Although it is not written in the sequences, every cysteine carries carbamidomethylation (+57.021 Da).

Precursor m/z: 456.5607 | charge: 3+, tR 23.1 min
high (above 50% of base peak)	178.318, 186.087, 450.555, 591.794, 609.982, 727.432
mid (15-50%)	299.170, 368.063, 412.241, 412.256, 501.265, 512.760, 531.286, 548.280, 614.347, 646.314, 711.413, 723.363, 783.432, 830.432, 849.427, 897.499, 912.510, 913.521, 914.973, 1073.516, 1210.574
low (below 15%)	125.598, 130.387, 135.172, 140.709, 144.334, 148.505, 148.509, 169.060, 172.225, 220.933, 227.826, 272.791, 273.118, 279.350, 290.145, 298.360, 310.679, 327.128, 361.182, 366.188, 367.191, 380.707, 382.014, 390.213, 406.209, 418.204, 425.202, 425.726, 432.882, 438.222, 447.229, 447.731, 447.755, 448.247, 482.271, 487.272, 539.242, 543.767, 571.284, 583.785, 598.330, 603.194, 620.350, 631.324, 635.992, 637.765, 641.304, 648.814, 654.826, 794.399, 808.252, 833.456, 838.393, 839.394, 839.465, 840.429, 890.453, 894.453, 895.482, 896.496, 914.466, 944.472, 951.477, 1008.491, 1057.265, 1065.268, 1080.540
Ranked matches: {"ANSAGIDLANEHR": "confident"}
Molecular formula: C55H90N20O21
Calculated mass: 1366.6589 Da
Matched intensity: 41%
Bond coverage: 11 of 12
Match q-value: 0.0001
Precursor neutral mass: 1366.660 Da
Stretches of unproven order: L8-A9
What each peak is: b2-NH3+ = 169.060, b2+ = 186.087, b3+ = 273.118, c3+ = 290.145, int(LAN) = 299.170, b4-NH3+ = 327.128, c4+ = 361.182, c5+ = 418.204, z3+ = 425.202, y12+++ = 432.882, precursor-H2O+++ = 450.555, y9++ = 512.760, c6+ = 531.286, z4+ = 539.242, y10++ = 548.280, z11++ = 583.785, y11++ = 591.794, c7+ = 646.314, y12++ = 648.814, z6+ = 723.363, c9+ = 830.432, z7+ = 838.393, z7+H+ = 839.394, c10+ = 944.472, z8+ = 951.477, z9+ = 1008.491, c11+ = 1073.516, z10+H+ = 1080.540, c12+ = 1210.574

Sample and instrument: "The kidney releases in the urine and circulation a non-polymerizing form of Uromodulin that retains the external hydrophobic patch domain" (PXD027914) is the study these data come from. Recorded for this sample: organism: Homo sapiens; method: Orbitrap Fusion Lumos, trypsin digest, EThcD. Protease: trypsin. Method used for fragmentation: EThcD.